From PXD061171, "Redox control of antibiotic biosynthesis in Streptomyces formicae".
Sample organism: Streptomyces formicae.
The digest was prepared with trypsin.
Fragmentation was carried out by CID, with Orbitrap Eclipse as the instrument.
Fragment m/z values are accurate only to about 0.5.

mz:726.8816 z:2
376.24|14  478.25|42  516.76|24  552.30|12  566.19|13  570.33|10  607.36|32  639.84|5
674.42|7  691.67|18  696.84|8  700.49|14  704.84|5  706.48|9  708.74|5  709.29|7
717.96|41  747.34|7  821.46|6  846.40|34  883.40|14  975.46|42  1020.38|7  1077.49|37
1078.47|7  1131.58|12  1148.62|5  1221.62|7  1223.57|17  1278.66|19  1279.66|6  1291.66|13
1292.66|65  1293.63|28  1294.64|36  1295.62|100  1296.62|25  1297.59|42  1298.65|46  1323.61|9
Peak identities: y4 (478.25), y5 (607.36), y7 (883.40), y8 (1020.38), y9 (1077.49), b1 (376.24), b3 (570.33), b5 (846.40), b6 (975.46), b7++ (516.76), b8 (1131.58), b8++ (566.19), b9 (1278.66), b9++ (639.84), b3-H2O (552.30), parent-H2O++ (717.96), y9 13C (1078.47), b9 13C (1279.66)
Peptide call: [TMTpro]-AGHFEEGVFR (confidence 0.99)
Modified residues: a TMTpro tag on the N-terminus
Calculated mass: 1451.7482 Da
Precursor error: +0.3 ppm
Intensity explained: 44%
Protein: Aspartate--tRNA ligase (aspS, A0A291QBJ1)
Residues: 414-423
Organism: Streptomyces formicae
Measured neutral mass: 1451.749 Da
Stretches of unproven order: F4-E5